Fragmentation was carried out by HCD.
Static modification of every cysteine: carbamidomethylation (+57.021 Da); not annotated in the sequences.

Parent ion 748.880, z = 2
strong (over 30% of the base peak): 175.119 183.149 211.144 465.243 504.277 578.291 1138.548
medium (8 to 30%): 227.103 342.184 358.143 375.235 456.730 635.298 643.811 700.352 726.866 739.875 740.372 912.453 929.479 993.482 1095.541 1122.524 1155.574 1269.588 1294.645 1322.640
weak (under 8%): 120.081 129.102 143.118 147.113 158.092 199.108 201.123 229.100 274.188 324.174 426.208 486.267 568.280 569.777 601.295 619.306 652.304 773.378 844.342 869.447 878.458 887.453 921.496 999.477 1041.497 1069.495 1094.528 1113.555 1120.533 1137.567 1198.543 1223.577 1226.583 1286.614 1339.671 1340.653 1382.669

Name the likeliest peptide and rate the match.
PIMPEPGRDETVR
Chance of being right: 99%

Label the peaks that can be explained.
b2 = 211.144 | a2 = 183.149 | y8++ = 465.243 | y10-NH3 = 1138.548 | y1 = 175.119 | y4 = 504.277 | y10++ = 578.291 | y8-NH3 = 912.453 | y11++ = 643.811 | b3 = 342.184 | b9 = 993.482 | y10 = 1155.574 | y3 = 375.235 | y11-NH3 = 1269.588 | p-NH3++ = 740.372 | a12 = 1294.645 | y8 = 929.479 | p-H2O++ = 739.875 | y11-NH3++ = 635.298 | b12 = 1322.640 | y12++ = 700.352 | internal-PE = 227.103 | internal-MPE = 358.143 | b10 = 1122.524 | y8-NH3++ = 456.730 | b5 = 568.280 | y5 = 619.306 | y10-NH3++ = 569.777 | internal-PE-CO = 199.108 | y9-NH3 = 1041.497 | a10 = 1094.528 | y4-H2O = 486.267 | y1-NH3 = 158.092 | y11 = 1286.614 | y2 = 274.188 | b11 = 1223.577 | y10-H2O = 1137.567 | internal-PEPGRD = 652.304 | internal-MP = 229.100 | y12-NH3 = 1382.669 | internal-TV = 201.123 | b8 = 878.458 | internal-PGRD = 426.208 | b3-H2O = 324.174 | y5-H2O = 601.295

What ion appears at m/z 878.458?
The peak at m/z 878.458 is b8: the first 8 residues (PIMPEPGR), charge 1+.

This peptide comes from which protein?
Zyxin (ZYX, Q15942), residues 510 to 522.

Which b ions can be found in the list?
b2, b3, b5, b8, b9, b10, b11 and b12.

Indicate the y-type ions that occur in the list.
y1, y2, y3, y4, y5, y8, y10, y11 and y12.